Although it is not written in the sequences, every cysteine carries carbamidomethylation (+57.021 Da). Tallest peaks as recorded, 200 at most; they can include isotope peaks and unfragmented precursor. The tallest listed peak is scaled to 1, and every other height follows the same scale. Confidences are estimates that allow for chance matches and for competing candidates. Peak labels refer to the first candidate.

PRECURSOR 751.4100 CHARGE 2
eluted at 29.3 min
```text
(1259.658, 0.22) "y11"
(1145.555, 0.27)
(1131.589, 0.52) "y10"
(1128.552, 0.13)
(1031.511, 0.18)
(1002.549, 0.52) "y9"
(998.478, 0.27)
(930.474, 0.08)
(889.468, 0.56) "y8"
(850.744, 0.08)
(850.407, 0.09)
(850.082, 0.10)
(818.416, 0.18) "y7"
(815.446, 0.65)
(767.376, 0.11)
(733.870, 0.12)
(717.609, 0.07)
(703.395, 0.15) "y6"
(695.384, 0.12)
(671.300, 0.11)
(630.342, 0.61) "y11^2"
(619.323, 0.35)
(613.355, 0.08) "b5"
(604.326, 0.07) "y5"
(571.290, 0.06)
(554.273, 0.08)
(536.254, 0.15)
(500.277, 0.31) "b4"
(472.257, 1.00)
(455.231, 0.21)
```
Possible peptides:
1. LEKEIADVQEISK [0.99]
Error: +1.3 ppm
Explained intensity: 43%
Bond coverage: 7 of 12
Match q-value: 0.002
Protein match: ATP synthase subunit d, mitochondrial (At3g52300, Q9FT52)
Protein positions: 124-136
Observed mass: 1500.805 Da
Residues whose order the peaks leave open: L1-E2, Q9-K13

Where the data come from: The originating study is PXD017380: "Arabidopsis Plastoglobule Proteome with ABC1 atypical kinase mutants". The sample was prepared from Arabidopsis thaliana. Enzymatic digestion was performed using trypsin. Spectrometer: Q Exactive.